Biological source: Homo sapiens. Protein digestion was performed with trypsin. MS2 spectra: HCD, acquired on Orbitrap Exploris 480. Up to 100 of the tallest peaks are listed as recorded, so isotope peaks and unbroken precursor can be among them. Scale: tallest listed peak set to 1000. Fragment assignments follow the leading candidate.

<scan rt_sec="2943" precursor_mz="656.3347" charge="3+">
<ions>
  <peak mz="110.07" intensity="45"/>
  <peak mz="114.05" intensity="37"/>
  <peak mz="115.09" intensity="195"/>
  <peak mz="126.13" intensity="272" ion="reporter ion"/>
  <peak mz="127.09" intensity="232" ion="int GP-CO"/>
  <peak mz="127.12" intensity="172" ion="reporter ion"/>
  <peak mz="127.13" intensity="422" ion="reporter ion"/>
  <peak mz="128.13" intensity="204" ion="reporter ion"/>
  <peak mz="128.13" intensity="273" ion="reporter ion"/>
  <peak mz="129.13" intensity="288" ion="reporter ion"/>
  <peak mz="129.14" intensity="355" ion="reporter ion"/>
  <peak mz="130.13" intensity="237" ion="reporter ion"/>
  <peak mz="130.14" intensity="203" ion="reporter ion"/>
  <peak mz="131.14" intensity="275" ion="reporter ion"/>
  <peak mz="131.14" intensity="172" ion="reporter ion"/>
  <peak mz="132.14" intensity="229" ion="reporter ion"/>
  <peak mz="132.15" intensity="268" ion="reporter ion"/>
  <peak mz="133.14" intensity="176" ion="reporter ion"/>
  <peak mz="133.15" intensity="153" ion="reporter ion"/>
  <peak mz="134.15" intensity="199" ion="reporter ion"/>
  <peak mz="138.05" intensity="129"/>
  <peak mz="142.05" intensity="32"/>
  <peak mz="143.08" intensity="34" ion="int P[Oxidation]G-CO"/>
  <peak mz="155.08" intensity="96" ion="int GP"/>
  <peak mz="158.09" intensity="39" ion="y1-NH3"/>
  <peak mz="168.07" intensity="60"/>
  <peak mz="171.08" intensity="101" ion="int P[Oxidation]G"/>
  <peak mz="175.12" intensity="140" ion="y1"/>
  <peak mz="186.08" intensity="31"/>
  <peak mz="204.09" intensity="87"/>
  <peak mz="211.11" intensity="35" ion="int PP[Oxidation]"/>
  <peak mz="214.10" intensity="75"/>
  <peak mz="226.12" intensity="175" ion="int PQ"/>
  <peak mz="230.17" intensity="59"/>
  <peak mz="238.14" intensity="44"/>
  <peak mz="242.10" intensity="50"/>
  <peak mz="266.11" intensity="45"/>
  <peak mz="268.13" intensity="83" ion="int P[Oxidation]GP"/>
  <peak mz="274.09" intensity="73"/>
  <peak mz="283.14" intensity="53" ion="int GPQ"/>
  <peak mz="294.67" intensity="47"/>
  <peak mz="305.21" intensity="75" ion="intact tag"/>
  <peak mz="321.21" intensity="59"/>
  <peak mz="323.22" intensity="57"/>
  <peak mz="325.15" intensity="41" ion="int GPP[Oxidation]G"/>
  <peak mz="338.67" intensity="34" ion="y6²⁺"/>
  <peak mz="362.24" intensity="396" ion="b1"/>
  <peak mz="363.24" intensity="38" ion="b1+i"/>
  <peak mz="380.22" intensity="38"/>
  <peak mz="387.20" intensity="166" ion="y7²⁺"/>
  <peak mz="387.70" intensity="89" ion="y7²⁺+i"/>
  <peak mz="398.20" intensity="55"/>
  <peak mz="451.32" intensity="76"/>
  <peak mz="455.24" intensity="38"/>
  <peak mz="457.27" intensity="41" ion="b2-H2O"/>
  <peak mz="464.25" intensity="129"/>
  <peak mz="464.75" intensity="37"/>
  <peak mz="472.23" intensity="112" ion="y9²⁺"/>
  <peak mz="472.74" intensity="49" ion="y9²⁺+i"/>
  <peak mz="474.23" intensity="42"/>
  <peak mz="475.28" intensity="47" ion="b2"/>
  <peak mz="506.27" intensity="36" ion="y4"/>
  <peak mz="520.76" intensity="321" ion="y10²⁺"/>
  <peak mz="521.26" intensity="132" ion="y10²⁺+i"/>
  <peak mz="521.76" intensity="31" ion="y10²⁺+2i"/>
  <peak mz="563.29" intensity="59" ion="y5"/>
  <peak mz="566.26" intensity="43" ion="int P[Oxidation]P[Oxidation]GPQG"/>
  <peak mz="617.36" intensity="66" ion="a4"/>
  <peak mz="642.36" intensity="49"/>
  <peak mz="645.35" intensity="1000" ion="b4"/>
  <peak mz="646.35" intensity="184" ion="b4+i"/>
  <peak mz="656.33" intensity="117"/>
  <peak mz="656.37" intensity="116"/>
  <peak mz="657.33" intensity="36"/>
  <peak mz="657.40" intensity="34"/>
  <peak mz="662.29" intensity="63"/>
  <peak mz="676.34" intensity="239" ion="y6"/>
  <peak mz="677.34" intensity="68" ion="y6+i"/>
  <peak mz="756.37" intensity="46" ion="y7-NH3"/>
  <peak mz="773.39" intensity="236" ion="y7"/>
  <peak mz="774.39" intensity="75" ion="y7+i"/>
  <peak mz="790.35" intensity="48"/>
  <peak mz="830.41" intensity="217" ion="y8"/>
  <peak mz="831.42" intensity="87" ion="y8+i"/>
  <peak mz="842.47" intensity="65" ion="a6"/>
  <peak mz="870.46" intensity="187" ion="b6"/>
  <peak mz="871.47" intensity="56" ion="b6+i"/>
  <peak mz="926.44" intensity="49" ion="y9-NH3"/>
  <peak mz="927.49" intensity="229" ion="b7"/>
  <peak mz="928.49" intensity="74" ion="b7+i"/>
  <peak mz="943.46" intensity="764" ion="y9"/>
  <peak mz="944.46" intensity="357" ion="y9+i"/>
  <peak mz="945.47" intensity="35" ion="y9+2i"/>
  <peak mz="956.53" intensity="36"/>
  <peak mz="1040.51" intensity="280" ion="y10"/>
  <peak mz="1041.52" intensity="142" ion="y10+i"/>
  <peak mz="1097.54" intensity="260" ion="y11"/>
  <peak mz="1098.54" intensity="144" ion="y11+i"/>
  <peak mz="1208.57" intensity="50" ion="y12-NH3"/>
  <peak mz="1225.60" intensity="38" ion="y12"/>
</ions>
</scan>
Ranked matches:
#1 [TMTpro]-GP[Oxidation]P[Oxidation]GPQGPP[Oxidation]GPP[Oxidation]GPSFR	75%
#2 anything else	25%
Precursor neutral mass: 1965.982 Da